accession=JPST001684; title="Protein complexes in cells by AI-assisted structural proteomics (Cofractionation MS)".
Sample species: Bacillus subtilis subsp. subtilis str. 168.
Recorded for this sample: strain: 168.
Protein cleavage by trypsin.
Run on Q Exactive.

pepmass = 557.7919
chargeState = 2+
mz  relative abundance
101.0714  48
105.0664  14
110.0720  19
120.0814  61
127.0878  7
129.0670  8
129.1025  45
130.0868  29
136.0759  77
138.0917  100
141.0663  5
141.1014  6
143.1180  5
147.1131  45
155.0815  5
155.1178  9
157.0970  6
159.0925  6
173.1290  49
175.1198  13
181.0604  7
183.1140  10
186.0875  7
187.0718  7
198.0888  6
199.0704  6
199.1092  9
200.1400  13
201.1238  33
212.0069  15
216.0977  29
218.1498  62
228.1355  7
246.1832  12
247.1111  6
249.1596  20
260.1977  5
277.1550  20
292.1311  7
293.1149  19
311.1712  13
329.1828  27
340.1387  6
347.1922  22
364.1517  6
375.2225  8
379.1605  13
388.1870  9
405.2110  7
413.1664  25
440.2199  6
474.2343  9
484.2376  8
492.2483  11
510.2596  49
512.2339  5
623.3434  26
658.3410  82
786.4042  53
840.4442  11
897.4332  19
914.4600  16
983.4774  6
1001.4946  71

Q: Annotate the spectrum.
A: 136.0759 = imm Y, 1001.4946 = y8, 218.1498 = y2, 786.4042 = y6, 510.2596 = y4, 173.1290 = a2, 101.0714 = imm Q, 147.1131 = y1, 129.1025 = y1-H2O, 201.1238 = b2, 130.0868 = y1-NH3, 216.0977 = internal-SQ, 329.1828 = b3, 623.3434 = y5, 347.1922 = y3, 277.1550 = internal-YL, 249.1596 = internal-YL-CO, 897.4332 = b7, 293.1149 = internal-YE, 914.4600 = y7, 379.1605 = internal-SQY, 200.1400 = y2-H2O, 311.1712 = b3-H2O, 492.2483 = b4, 183.1140 = b2-H2O, 474.2343 = b4-H2O, 292.1311 = internal-QY, 405.2110 = internal-QYL, 440.2199 = internal-YLY, 983.4774 = y8-H2O, 198.0888 = internal-SQ-H2O, 364.1517 = internal-YEA

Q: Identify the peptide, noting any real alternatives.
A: ISQYLYEAK
Probability: 0.99